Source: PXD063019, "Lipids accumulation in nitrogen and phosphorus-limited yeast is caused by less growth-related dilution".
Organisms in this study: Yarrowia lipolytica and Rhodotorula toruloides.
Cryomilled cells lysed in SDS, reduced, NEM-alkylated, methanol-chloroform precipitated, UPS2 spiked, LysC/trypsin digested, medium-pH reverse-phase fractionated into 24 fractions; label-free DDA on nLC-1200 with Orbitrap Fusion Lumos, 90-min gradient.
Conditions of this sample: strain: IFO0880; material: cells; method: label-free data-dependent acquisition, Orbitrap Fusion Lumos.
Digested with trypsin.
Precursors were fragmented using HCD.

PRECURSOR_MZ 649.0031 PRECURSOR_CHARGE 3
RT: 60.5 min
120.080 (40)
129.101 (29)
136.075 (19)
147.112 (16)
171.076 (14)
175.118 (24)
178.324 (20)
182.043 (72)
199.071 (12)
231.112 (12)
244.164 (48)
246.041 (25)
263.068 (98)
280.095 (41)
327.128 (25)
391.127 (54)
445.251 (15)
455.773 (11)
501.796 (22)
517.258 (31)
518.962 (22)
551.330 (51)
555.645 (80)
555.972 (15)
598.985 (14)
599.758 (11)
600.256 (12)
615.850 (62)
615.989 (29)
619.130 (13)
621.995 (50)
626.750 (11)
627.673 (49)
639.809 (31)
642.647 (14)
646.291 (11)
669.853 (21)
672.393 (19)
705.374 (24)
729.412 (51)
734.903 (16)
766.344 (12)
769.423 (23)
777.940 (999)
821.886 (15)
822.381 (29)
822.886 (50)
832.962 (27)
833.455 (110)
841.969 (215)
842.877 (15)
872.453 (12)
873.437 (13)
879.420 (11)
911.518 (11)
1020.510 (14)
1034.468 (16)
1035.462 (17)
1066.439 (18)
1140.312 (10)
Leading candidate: DM(+15.99)QPNLEVIYRPNAIR, probability 0.99
Modifications: oxidation on M2 | Calculated monoisotopic mass: 1943.9887 Da | Mass error: -0.6 ppm | Precursor neutral mass: 1943.987 Da | Stretches of unproven order: D1-M2, Y10-I15
Assigned peaks:
imm(Y) 136.08
y1 175.12
b2-CH4SO 199.07
b2 263.07
b3-CH4SO 327.13
b3 391.13
y7++ 445.25
y8++ 501.80
y13+++ 518.96
y9++ 551.33
y10++ 615.85
parent-CH4SO+++ 627.67
y11++ 672.39
y12++ 729.41
y13-NH3++ 769.42
y13++ 777.94
y14-H2O++ 832.96
y14-NH3++ 833.46
y14++ 841.97
b8-CH4SO 879.42